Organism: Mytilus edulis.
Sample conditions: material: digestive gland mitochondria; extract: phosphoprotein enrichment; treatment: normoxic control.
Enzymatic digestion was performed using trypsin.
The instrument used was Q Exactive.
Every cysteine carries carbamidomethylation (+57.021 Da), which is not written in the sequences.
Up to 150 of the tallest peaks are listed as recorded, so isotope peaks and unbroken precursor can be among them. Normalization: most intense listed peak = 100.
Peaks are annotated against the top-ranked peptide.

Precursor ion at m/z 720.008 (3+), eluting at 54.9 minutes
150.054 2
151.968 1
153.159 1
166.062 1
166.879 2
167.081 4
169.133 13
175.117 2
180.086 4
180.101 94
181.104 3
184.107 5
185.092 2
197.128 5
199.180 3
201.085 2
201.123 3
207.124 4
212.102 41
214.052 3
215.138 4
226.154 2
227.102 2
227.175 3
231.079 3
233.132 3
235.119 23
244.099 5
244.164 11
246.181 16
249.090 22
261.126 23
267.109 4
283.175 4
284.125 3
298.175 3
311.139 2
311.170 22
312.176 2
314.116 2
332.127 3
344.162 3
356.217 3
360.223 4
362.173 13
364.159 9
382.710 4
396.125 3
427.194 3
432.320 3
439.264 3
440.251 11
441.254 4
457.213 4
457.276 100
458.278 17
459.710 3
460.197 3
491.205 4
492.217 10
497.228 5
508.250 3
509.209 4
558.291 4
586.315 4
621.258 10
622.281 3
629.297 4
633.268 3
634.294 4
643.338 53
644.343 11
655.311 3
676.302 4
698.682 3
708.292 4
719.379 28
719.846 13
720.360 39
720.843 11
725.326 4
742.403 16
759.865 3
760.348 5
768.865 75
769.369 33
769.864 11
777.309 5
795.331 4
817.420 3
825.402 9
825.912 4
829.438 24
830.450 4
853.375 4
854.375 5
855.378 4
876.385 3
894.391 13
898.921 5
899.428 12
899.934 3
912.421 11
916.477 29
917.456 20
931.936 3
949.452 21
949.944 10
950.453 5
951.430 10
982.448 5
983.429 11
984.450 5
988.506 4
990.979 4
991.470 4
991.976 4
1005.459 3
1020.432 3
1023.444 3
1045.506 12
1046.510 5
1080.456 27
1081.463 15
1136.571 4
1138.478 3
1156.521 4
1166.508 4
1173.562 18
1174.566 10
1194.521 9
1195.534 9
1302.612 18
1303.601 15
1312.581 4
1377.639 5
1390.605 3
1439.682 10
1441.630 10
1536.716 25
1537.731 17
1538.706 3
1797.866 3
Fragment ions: y2 +VK at 246.181, y3 +N at 360.223, y4 +P at 457.276, y5 +E at 586.315, y6 +G at 643.338, y7 +V at 742.403, y8 +S at 829.438, y9 +S at 916.477, y10 +E at 1045.506, y11 +Q at 1173.562, y12 +E at 1302.612, y13 +H at 1439.682, y14 +P at 1536.716, y14^2 at 768.865, y15^2 +I at 825.402, y16^2 +M[+15.9949] at 898.921, y17^2 +T at 949.452, b2 +LM[+15.9949] at 261.126, b3 +T at 362.173, b4 +M[+15.9949] at 509.209, b5 +I at 622.281, y4-H2O at 439.264, y4-NH3 at 440.251, y9-NH3 at 899.428, y11-NH3 at 1156.521, y14-H2O^2 at 759.865, y14-NH3^2 at 760.348, b2-CH4SO at 197.128, b3-CH4SO at 298.175, b3-H2O at 344.162, b4-H2O at 491.205, b5-CH4SO at 558.291, a2 at 233.132, internal-PN-CO at 184.107, internal-PH-CO at 207.124, internal-PN at 212.102, internal-EP at 227.102, internal-M[+15.9949]T-H2O at 231.079, internal-PH at 235.119, internal-M[+15.9949]T at 249.090, internal-HE at 267.109, internal-GEP at 284.125, internal-PNV at 311.170, internal-PHE at 364.159, internal-M[+15.9949]TM[+15.9949] at 396.125, internal-PHEQ at 492.217, internal-PHEQE at 621.258, internal-PHEQES at 708.292, internal-PNV 13C at 312.176, y4-NH3 13C at 441.254, y4 13C at 458.278, y6 13C at 644.343, y14^2 13C at 769.369, y14^2 13C2 at 769.864, y10 13C at 1046.510, y11 13C at 1174.566, y14 13C at 1537.731
Peptide: LM[+15.9949]TM[+15.9949]IPHEQESSVGEPNVK
Chance of being right: 0.99
Theoretical neutral mass: 2157.0082 Da
Share of listed intensity explained: 58%
Bond coverage: 16 of 18
Protein: EHD1 (MEDL_62611, A0A8S3UZJ1)
Observed mass: 2157.002 Da
Order taken from the database: L1-M2, V18-K19